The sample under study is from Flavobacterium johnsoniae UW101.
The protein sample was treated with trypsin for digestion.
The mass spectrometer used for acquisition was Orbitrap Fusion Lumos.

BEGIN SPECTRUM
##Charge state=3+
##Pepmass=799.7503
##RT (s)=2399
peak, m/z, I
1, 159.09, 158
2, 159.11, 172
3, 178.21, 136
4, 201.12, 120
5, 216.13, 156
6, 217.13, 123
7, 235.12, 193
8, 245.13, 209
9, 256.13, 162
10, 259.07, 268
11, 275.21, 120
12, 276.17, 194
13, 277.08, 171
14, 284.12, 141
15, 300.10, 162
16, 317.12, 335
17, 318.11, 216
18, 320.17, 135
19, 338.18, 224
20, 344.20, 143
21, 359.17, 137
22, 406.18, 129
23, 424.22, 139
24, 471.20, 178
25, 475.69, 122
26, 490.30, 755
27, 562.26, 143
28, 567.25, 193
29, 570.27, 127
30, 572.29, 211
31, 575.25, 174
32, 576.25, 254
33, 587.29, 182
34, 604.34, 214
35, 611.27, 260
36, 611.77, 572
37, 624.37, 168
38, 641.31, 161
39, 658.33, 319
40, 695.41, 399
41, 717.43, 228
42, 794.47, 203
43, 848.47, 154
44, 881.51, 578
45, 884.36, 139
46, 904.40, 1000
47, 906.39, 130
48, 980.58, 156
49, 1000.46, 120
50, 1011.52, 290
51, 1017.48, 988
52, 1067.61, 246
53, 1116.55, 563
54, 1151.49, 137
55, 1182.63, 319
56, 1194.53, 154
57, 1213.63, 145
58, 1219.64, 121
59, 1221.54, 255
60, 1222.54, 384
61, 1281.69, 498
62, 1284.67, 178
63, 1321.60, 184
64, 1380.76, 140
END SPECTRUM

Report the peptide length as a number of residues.
The peptide is 22 residues long.

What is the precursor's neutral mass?
2396.229 Da. Working: subtract the proton mass 1.00728 from the m/z, then multiply by 3.

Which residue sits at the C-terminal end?
Lysine, K.

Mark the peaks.
| m/z | ion |
|---|---|
| 275.21 | y2 |
| 276.17 | internal FK |
| 318.11 | internal AMD |
| 471.20 | b4-NH3 |
| 570.27 | b5-NH3 |
| 587.29 | b5 |
| 624.37 | y5 |
| 641.31 | b6-NH3 |
| 658.33 | b6 |
| 695.41 | y6 |
| 794.47 | y7 |
| 881.51 | y8 |
| 904.40 | b8 |
| 980.58 | y9 |
| 1000.46 | b9-NH3 |
| 1017.48 | b9 |
| 1067.61 | y10 |
| 1116.55 | b10 |
| 1182.63 | y11 |
| 1281.69 | y12 |
| 1380.76 | y13 |

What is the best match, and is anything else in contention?
KMNNVAMDIVVDSVSVATTFKK
Estimated probability: 0.99

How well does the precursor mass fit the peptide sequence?
Calculated m/z 799.7554 implies an error of -6.4 ppm.

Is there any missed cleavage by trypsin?
Count: 2. Location: after K1 and K21.